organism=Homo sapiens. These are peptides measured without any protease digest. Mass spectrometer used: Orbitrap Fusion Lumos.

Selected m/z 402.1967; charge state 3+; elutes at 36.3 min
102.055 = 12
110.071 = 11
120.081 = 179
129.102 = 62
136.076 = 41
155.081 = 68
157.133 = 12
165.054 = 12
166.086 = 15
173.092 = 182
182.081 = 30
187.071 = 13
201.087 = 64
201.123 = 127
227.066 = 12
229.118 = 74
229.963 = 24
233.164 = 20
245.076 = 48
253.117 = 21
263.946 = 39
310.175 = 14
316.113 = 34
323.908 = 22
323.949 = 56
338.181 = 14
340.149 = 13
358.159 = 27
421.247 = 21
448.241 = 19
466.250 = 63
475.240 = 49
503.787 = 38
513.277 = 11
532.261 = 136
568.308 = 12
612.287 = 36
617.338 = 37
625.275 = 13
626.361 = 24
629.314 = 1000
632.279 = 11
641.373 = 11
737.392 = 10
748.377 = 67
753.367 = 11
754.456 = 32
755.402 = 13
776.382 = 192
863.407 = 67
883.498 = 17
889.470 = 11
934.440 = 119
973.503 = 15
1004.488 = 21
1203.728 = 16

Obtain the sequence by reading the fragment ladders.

Precursor m/z 402.1967 at 3+ works out to 1203.568 Da neutral mass.

In the y series, reading runs from the C-terminus and begins at water plus a proton (19.018):
y1 182.081: +163.063 = Y
y2 338.181: +156.100 = R
y3 475.240: +137.059 = H
y4 532.261: +57.021 = G
y5 629.314: +97.053 = P
y6 776.382: +147.068 = F
y7 889.470: +113.088 = L/I
y8 1004.488: +115.018 = D
Remaining mass between the last y ion and MH+: 200.09 = a gap, perhaps A + E

Take a proton (1.007) as the start and read the b series from the N-terminus:
b2 201.087: +200.080 = a gap, perhaps A + E, or C + P
b3 316.113: +115.026 = D

Result: (200.080 Da)DLFPGHRY, incomplete where a mass is shown. Any L could be I.

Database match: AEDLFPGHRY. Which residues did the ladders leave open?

200.080: AE, 200.080 by calculation
Its calculated mass is 1203.567 Da, and the precursor gives 1203.568.

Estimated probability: 0.99
Identified fragments: imm. E at 102.055, imm. H at 110.071, imm. F at 120.081, imm. Y at 136.076, int. PG at 155.081, a2 at 173.092, y1 at 182.081, b2 at 201.087, int. DL-CO at 201.123, int. ED-H2O at 227.066, int. DL at 229.118, int. ED at 245.076, b3 at 316.113, y2 at 338.181, int. EDL-H2O at 340.149, int. EDL at 358.159, int. PGHR at 448.241, y3 at 475.240, y4 at 532.261, y5-NH3 at 612.287, y5 at 629.314, y6 at 776.382, y7 at 889.470, y8 at 1004.488